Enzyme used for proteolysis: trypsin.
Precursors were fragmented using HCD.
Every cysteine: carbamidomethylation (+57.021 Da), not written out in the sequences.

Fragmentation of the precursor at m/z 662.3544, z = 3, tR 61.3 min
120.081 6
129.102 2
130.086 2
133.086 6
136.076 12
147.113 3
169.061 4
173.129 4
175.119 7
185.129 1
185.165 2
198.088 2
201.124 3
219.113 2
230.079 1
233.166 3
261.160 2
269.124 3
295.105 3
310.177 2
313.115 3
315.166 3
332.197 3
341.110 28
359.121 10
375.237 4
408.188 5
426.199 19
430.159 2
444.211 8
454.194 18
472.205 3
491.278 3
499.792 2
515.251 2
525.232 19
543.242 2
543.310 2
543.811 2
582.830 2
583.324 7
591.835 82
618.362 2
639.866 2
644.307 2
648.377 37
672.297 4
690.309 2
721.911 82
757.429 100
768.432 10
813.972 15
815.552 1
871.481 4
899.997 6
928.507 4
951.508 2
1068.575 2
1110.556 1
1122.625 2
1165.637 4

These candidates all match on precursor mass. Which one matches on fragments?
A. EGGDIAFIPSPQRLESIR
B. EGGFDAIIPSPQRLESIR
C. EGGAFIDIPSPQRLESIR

Candidate A. Matching b and y ions: 16 for A, 10 for B and 10 for C.

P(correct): 0.99
Fragment ions: 120.081 [imm. F], 169.061 [b2-H2O], 173.129 [internal SI-CO], 175.119 [y1], 185.129 [internal IA], 201.124 [internal SI], 219.113 [internal AF], 230.079 [internal GGD], 233.166 [internal FI-CO], 261.160 [internal FI], 332.197 [internal IAF], 341.110 [b4-H2O], 359.121 [b4], 375.237 [y3], 444.211 [a5], 454.194 [b5-H2O], 472.205 [b5], 491.278 [y8-NH3 2+], 499.792 [y8 2+], 515.251 [a6], 525.232 [b6-H2O], 543.242 [b6], 543.310 [y9 2+], 543.811 [y9 2+ 13C], 582.830 [y10-H2O 2+], 583.324 [y10-NH3 2+], 591.835 [y10 2+], 639.866 [y11-NH3 2+], 648.377 [y11 2+], 672.297 [b7-H2O], 690.309 [b7], 721.911 [y12 2+], 757.429 [y13 2+], 813.972 [y14 2+], 871.481 [y15 2+], 899.997 [y16 2+], 928.507 [y17 2+], 1068.575 [y9-NH3], 1165.637 [y10-NH3]